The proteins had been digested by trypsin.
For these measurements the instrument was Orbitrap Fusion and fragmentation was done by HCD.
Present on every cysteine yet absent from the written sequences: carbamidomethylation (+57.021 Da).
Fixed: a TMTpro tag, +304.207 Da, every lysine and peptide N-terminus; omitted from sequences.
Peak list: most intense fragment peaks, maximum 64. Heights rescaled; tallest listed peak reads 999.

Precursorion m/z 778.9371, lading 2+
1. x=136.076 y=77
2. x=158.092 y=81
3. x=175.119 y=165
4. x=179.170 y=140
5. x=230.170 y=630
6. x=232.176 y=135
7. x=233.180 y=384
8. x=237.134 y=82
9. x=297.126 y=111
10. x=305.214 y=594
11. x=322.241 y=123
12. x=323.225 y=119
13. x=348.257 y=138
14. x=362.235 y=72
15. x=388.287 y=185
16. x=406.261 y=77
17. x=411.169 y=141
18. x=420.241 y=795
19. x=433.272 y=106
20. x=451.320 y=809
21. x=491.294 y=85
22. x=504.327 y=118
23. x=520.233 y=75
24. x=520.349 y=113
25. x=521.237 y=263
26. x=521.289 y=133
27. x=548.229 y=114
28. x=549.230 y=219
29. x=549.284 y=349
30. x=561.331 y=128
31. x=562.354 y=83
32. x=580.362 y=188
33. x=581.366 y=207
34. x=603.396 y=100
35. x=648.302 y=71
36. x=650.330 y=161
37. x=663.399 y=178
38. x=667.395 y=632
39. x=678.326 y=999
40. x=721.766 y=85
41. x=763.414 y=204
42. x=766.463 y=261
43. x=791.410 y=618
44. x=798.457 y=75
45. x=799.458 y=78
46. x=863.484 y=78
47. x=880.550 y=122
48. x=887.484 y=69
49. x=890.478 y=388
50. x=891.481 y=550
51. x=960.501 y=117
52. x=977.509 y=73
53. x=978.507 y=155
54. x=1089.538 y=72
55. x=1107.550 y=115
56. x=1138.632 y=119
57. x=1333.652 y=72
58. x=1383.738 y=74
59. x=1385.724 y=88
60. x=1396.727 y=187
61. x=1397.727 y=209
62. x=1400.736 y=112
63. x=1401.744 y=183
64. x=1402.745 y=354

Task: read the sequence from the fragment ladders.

A neutral mass of 1555.860 Da follows from the precursor at m/z 778.9371 with charge 2+.

y series, read from the C-terminus, starting from water plus a proton (19.018):
y1 451.320: +432.302 = K(+304.21)
y2 580.362: +129.042 = E
y3 667.395: +87.033 = S
y4 766.463: +99.068 = V
Between the last y ion and the whole peptide (MH+): 790.40 = an open gap

b ladder as read from the N-terminus, with a proton (1.007) as the base:
b1 420.241: +419.234 = D with the terminal +304.21
b2 549.284: +129.043 = E
b3 678.326: +129.042 = E
b4 791.410: +113.084 = L/I
b5 890.478: +99.068 = V
b6 977.509: +87.031 = S
What is left from the last b ion to MH+ less water: 561.35 = a gap (could be E + K(+304.21), in either order)

Assigned peptide DEEIVSEK, theoretical mass 1555.859 Da. Caveat: nothing in these steps tells L from I.

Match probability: 99%
Fragment annotation:
mz,ion
678.326,b3
451.320,y1
420.241,b1
667.395,y3
791.410,b4
305.214,tag ion
890.478,b5
549.284,b2
766.463,y4
763.414,a4
580.362,y2
650.330,a3
521.289,a2
562.354,y2-H2O
977.509,b6